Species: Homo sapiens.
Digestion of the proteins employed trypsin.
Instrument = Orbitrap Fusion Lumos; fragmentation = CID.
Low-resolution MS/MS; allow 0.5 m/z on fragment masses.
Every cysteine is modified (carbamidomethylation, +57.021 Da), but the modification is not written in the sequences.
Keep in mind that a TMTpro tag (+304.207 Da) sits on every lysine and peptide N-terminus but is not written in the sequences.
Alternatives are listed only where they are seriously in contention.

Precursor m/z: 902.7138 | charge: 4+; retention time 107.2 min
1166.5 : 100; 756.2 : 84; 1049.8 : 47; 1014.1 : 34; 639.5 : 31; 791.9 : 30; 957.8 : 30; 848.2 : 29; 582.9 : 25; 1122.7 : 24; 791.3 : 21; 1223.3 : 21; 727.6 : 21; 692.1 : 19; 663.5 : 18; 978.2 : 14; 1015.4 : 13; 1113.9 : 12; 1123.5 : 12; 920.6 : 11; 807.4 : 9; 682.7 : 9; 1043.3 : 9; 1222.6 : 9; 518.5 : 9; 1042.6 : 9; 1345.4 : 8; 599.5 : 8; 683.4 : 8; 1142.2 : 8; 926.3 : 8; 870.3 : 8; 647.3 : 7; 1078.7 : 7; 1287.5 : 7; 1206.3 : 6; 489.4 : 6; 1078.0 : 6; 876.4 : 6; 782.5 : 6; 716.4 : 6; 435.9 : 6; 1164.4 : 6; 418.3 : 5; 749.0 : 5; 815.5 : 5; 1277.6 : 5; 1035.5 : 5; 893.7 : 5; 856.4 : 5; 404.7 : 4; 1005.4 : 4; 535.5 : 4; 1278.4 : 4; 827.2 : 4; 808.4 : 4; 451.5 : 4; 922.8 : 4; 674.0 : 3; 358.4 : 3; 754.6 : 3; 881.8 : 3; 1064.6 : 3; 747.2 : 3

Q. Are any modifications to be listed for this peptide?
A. Nope.

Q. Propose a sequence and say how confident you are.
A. IASACLDELSCEFLLAGAGGAGAGAAPGPHLPPR (very strong, 99%)

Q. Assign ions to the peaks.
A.
b1 418.3
y8++ 435.9
b2 489.4
b7++ 518.5
y11++ 535.5
b8++ 582.9
y13++ 599.5
b9++ 639.5
b4 647.3
y15++ 663.5
y16++ 692.1
y6 716.4
y17++ 727.6
y18++ 756.2
y19++ 791.3
b5 807.4
b5 13C 808.4
y20++ 848.2
y8 870.3
b6 920.6
b14++ 957.8
y22++ 978.2
b15++ 1014.1
b7 1035.5
y23++ 1042.6
b16++ 1049.8
b17++ 1078.0
b18++ or y24-H2O++ 1113.9
y24++ or y12-H2O 1122.7
b19++ 1142.2
y25++ 1166.5
b21++ 1206.3
y26++ 1222.6
b9 1277.6
b9 13C 1278.4
y27++ 1287.5

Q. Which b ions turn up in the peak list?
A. b1, b2, b4, b5, b6, b7, b8, b9, b14, b15, b16, b17, b19 and b21.

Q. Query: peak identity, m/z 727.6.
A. m/z 727.6 represents y17++, namely the last 17 residues (AGGAGAGAAPGPHLPPR), charge 2+.

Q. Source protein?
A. Ubiquitin-conjugating enzyme E2 Q1 (UBE2Q1, Q7Z7E8), residues 61 to 94.

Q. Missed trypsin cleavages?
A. Missed cleavages: none.